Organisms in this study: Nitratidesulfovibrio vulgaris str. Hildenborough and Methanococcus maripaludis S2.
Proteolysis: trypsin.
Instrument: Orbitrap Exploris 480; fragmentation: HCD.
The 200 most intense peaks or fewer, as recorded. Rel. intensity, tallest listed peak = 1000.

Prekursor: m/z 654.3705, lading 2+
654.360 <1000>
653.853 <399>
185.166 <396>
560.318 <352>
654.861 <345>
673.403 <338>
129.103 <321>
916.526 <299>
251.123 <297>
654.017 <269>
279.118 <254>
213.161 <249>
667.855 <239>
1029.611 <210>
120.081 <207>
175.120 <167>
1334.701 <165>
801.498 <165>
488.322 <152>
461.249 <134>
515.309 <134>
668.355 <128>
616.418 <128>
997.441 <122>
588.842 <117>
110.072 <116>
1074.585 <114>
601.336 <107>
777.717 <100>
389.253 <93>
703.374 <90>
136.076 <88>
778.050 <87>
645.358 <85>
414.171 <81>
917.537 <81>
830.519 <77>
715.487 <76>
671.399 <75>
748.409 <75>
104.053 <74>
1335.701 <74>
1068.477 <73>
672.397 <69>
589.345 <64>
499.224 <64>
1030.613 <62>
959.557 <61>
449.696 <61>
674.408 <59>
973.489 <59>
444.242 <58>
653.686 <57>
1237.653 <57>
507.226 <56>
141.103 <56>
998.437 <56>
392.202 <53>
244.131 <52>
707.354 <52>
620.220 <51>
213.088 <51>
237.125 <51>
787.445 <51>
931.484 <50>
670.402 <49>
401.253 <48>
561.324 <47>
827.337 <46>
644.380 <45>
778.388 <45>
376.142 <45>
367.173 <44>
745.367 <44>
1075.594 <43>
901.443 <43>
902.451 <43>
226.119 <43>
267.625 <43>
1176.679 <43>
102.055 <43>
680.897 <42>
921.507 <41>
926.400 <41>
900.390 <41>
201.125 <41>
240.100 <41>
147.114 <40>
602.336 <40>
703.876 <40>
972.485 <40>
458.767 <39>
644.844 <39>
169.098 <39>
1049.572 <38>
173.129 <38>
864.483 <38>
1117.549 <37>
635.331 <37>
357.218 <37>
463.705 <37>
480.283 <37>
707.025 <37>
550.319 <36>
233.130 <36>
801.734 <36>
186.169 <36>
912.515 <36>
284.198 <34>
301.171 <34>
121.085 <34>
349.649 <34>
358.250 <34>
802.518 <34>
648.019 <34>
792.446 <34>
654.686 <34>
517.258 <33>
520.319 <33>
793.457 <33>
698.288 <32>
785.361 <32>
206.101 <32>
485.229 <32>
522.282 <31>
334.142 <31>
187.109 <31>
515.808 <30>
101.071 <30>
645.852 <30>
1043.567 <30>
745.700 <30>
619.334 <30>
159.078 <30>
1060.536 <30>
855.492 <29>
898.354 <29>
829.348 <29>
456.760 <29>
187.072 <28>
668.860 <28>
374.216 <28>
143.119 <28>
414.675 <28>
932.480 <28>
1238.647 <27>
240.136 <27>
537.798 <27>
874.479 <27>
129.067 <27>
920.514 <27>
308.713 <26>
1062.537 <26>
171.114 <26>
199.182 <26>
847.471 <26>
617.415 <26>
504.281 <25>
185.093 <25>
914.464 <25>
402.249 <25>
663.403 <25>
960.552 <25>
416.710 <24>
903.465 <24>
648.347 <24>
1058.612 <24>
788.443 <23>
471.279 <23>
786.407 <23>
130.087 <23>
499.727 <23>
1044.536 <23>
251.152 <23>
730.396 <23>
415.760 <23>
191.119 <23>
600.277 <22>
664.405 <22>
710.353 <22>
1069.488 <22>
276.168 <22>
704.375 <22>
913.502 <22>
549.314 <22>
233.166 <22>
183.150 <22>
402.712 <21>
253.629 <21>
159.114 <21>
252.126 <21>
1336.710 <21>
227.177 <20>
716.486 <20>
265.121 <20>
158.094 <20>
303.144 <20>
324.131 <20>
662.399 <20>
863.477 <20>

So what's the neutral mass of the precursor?
1306.726 Da, which is the difference m/z − 1.00728 multiplied by 2.

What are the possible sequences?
{"MFLDKIVSAQR": "90%"}

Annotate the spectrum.
101.071 -> imm. Q, 104.053 -> imm. M, 120.081 -> imm. F, 121.085 -> imm. F 13C, 158.094 -> y1-NH3, 175.120 -> y1, 251.123 -> a2, 252.126 -> a2 13C, 279.118 -> b2, 374.216 -> y3, 392.202 -> b3, 401.253 -> y7 2+, 458.767 -> y8 2+, 461.249 -> y4, 504.281 -> internal FLDK, 507.226 -> b4, 515.309 -> y9 2+, 515.808 -> y9 2+ 13C, 560.318 -> y5, 561.324 -> y5 13C, 588.842 -> y10 2+, 589.345 -> y10 2+ 13C, 635.331 -> b5, 645.358 -> prec-H2O 2+, 654.360 -> prec 2+, 654.861 -> prec 2+ 13C, 673.403 -> y6, 674.408 -> y6 13C, 730.396 -> b6-H2O, 748.409 -> b6, 801.498 -> y7, 847.471 -> b7, 916.526 -> y8, 917.537 -> y8 13C, 1029.611 -> y9, 1030.613 -> y9 13C, 1176.679 -> y10
Probably co-isolated: IVAPDGSFGHEVAPYDEDVKVITR, charge 4, m/z 654.34; its peaks: 213.161 -> b2, 276.168 -> y2, 284.198 -> b3, 389.253 -> y3, 488.322 -> y4, 616.418 -> y5, 715.487 -> y6, 830.519 -> y7, 959.557 -> y8, 1074.585 -> y9, 1237.653 -> y10, 1334.701 -> y11